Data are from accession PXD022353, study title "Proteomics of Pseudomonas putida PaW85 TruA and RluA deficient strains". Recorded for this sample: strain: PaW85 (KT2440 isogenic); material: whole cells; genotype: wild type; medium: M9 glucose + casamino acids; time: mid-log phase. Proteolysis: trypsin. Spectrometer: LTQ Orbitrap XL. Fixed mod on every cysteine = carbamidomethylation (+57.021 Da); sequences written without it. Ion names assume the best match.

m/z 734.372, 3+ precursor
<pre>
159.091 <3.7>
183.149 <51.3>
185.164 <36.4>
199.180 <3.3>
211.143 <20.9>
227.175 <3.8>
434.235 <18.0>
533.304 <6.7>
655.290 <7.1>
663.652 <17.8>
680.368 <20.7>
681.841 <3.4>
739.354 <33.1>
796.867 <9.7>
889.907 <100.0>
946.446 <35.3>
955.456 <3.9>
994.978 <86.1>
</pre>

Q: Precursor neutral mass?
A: 2200.094 Da, the result of (m/z minus 1.00728) times 3.

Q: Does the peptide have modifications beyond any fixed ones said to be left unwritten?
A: Nope.

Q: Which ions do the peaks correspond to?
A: 159.091 -> immonium W | 183.149 -> internal PL-CO | 185.164 -> a2 | 211.143 -> internal PL | 434.235 -> y4 | 533.304 -> y5 | 663.652 -> y16+++ | 680.368 -> y6 | 681.841 -> y11++ | 739.354 -> y12++ | 796.867 -> y13++ | 889.907 -> y14++ | 946.446 -> y15++ | 994.978 -> y16++

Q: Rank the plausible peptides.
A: LVPLWDDRTFYDFVATSR (confidence 99%)